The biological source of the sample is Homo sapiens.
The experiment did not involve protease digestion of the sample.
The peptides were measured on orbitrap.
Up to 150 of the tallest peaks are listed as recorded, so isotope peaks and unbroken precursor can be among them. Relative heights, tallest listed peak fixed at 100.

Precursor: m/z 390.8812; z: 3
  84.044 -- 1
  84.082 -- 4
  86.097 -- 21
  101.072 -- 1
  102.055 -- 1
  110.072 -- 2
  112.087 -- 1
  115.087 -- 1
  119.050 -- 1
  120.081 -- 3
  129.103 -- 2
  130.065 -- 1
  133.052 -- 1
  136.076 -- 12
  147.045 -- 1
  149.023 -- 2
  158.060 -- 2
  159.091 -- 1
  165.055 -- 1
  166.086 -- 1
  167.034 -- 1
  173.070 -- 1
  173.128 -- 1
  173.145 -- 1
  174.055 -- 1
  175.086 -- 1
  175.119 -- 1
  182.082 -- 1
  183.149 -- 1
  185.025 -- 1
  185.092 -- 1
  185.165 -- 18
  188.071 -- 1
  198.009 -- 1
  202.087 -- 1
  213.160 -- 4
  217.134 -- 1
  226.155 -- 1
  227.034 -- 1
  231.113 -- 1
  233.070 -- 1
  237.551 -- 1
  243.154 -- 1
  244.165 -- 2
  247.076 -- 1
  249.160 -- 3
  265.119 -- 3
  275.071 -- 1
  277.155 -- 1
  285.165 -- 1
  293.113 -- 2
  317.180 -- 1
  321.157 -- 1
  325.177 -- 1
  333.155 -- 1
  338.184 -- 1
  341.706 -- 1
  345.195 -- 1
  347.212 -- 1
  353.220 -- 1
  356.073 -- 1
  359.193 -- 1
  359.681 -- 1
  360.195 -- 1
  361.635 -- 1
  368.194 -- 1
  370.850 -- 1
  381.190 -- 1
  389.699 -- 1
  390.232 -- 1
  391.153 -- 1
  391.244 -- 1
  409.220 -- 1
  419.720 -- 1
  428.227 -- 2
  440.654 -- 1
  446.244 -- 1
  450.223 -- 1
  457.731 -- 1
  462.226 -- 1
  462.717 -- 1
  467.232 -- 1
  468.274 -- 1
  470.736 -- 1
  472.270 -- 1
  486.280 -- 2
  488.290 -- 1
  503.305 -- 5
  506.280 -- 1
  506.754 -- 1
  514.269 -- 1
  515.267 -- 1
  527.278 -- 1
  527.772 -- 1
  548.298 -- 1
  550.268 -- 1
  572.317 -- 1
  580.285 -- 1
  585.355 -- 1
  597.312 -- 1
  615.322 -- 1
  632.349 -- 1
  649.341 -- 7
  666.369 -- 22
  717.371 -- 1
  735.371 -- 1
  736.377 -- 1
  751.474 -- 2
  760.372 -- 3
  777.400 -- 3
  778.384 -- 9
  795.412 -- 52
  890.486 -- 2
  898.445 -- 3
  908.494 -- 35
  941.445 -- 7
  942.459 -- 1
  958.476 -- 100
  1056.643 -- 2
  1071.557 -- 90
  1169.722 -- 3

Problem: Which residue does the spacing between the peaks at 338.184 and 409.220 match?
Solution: The match is alanine (A): gap 71.036, residue mass 71.037.

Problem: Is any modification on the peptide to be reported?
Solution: Negative.

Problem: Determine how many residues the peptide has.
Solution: It has 9 residues.

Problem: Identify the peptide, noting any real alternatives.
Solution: VLYETRARY - secure

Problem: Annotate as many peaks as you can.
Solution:
  182.082 y1
  338.184 y2
  409.220 y3
  666.369 y5
  795.412 y6
  958.476 y7
  1071.557 y8
  213.160 b2
  321.157 y2-17
  548.298 y4-17
  649.341 y5-17
  325.177 y5-17^2
  777.400 y6-18
  778.384 y6-17
  941.445 y7-17
  470.736 y7-18^2
  527.278 y8-18^2
  527.772 y8-17^2
  486.280 b8-18^2
  185.165 a2
  249.160 int(LY-28)
  265.119 int(YE-28)
  277.155 int(LY)
  293.113 int(YE)
  84.044 Imm-E-18
  86.097 Imm-L/I
  102.055 Imm-E
  112.087 Imm-R-17
  136.076 Imm-Y

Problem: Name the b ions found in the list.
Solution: b2.

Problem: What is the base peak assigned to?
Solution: The ion y7 accounts for m/z 958.476: the last 7 residues (YETRARY), charge 1+.